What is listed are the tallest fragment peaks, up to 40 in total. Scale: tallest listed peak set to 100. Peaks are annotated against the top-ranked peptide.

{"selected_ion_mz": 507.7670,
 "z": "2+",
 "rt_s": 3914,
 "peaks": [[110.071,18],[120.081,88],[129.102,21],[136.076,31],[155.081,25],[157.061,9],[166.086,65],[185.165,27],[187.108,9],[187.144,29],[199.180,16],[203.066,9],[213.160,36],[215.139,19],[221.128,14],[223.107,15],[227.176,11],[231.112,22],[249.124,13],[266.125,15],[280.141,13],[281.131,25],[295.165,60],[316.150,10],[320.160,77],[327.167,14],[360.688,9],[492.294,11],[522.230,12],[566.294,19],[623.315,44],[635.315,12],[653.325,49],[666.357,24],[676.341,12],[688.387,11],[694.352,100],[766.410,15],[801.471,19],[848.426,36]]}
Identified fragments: 653.325 y6 | 327.167 y6++ | 766.410 y7 +L | 249.124 b2 +FT | 635.315 y6-H2O | 231.112 b2-H2O | 221.128 a2 | 522.230 internal PTDHA | 110.071 Imm-H | 120.081 Imm-F
Sequence: FTLPTDHAL, 90%
Mods: none
Monoisotopic mass: 1013.5182 Da
Explained intensity: 24%
Bond coverage: 2 of 8
From protein: Metalloreductase STEAP3 (STEAP3, Q658P3)
Order not shown by the fragments: F1-T2, P4-L9
Looks chimeric with: SDLLHGAPGF (2+, m/z 507.26): 166.086 y1 | 203.066 b2 | 223.107 y2 | 316.150 b3 | 320.160 y3 | 566.294 b5 | 623.315 b6 | 694.352 b7 | 848.426 b9

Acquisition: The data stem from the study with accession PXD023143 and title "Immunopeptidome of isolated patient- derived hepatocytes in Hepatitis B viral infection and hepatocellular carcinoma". The sample was obtained from Homo sapiens. Sample details: extract: HLA-I bound peptides (immunoprecipitation). No enzymatic digestion preceded the measurement of these peptides. Instrument and fragmentation method: Orbitrap Fusion Lumos, HCD.